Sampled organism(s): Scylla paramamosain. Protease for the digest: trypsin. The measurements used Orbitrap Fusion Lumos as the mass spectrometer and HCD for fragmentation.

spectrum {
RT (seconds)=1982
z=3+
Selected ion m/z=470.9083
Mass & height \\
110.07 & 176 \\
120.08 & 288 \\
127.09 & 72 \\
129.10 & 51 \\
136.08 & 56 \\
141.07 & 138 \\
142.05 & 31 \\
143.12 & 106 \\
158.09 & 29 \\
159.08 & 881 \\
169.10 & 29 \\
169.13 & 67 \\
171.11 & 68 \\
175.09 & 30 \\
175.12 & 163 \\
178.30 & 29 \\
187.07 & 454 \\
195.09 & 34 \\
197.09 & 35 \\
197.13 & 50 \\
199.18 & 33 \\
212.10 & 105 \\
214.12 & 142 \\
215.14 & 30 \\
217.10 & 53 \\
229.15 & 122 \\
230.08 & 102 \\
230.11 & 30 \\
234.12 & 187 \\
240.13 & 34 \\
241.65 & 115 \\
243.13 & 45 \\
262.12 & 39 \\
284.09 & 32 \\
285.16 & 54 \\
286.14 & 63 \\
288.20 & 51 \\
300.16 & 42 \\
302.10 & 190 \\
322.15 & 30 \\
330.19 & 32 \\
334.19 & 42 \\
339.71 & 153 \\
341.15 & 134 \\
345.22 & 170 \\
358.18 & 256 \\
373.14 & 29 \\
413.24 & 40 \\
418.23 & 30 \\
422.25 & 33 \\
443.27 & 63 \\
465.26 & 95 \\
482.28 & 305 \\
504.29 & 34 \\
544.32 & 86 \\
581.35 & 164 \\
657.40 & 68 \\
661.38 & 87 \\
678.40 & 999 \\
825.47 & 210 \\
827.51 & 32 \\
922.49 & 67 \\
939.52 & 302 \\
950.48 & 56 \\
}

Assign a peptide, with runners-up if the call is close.
DADAVNFPVHGLR
Conf.: 99%
Next best: none found

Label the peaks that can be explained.
* 110.07 = imm H
* 120.08 = imm F
* 143.12 = internal AV-CO
* 158.09 = y1-NH3
* 159.08 = a2
* 169.13 = internal PV-CO
* 171.11 = internal AV
* 175.12 = y1
* 187.07 = b2
* 195.09 = internal HG
* 197.13 = internal PV
* 214.12 = internal VN
* 234.12 = internal NF-CO
* 241.65 = y4^2
* 262.12 = internal NF
* 284.09 = b3-H2O
* 285.16 = internal AVN
* 286.14 = internal DAV
* 288.20 = y2
* 302.10 = b3
* 334.19 = internal PVH
* 339.71 = y6^2
* 345.22 = y3
* 373.14 = b4
* 413.24 = y7^2
* 465.26 = y4-NH3
* 482.28 = y4
* 504.29 = internal PVHGL
* 581.35 = y5
* 661.38 = y6-NH3
* 678.40 = y6
* 825.47 = y7
* 922.49 = y8-NH3
* 939.52 = y8

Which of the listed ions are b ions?
b2, b3 and b4.

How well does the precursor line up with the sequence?
The error is -1.5 ppm relative to the theoretical m/z of 470.9090.

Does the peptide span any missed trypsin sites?
Zero.

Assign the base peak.
m/z: 678.40 | Ion: y6 | Description: the last 6 residues (PVHGLR), charge 1+